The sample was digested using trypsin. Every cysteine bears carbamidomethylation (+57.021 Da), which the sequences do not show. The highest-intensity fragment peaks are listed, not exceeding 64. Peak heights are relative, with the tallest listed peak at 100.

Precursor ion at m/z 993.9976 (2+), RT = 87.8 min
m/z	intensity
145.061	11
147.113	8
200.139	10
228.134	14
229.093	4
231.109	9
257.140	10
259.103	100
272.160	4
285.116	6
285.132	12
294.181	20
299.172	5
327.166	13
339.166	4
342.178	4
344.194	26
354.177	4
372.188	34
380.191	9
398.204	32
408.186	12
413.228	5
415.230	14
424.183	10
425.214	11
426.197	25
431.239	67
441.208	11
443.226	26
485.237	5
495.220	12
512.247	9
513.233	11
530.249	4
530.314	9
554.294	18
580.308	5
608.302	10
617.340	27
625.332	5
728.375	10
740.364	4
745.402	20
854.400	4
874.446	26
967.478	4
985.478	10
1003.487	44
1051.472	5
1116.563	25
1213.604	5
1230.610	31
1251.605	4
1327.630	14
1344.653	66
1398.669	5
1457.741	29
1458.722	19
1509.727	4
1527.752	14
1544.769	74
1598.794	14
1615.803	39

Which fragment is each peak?
y1 147.113
y2 294.181
y3 431.239
y4 530.314
y5 617.340
y6 745.402
y7 874.446
y8 1003.487
y9 1116.563
y10 1230.610
y11 1344.653
y13 1544.769
y14 1615.803
b2 145.061
b3 259.103
b4 372.188
b5 443.226
y3-H2O 413.228
y6-NH3 728.375
y11-NH3 1327.630
y13-NH3 1527.752
y14-NH3 1598.794
b4-H2O 354.177
b5-H2O 425.214
b5-NH3 426.197
b6-H2O 512.247
b6-NH3 513.233
b7-H2O 625.332
b8-NH3 740.364
b9-NH3 854.400
b10-NH3 967.478
a3 231.109
a4 344.194
a5 415.230
prec-NH3²⁺ 985.478
internal-NL-CO 200.139
internal-NL 228.134
internal-NN 229.093
internal-HF-CO 257.140
internal-LAS 272.160
internal-HF 285.132
internal-NLA 299.172
internal-LNN 342.178

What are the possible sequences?
SGNLASLNNLEEQSVHFK (near certain, 99%)

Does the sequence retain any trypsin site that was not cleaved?
There are none.

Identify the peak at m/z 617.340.
m/z 617.340: y5, the last 5 residues (SVHFK), charge 1+.